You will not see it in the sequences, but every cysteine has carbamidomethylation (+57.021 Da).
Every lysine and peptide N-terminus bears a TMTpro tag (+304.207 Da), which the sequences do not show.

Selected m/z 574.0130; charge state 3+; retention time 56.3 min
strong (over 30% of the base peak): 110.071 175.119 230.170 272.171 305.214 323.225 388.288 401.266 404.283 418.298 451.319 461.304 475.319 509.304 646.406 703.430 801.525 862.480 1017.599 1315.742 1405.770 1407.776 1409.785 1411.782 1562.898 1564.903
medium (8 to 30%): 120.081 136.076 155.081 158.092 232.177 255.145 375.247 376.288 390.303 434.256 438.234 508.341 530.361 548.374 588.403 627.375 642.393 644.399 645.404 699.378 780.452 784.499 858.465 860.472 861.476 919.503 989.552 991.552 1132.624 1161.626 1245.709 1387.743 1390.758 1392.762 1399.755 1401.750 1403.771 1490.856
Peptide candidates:
  VALDSEPKPR - very strong, 99%
Formula: C64[13C]14H132N16[15N]4O22 | Calculated monoisotopic mass: 1719.0176 Da | Mass error: -0.3 ppm | Cleavages seen: 7 of 9 | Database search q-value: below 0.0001 | From protein: Proliferation marker protein Ki-67 (Mki67, E9PVX6) | Neutral mass: 1719.017 Da | Residues the ladder does not order: S5-E6, P7-K8
Fragment annotation:
y1-NH3: 158.092
y1: 175.119
y2-NH3: 255.145
y2: 272.171
intact tag: 305.214
a1: 376.288
y4++: 401.266
b1: 404.283
b2: 475.319
y6++: 509.304
b3: 588.403
b4: 703.430
y4-NH3: 784.499
y4: 801.525
b6: 919.503
y6: 1017.599
y7: 1132.624
y8: 1245.709

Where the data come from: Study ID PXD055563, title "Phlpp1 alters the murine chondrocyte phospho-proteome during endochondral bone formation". Organism(s): Mus musculus. Recorded for this sample: material: chondrocytes; extract: total protein (unenriched); fraction: 06. Protein digestion was performed with trypsin. The peptides were measured on Orbitrap Fusion Lumos.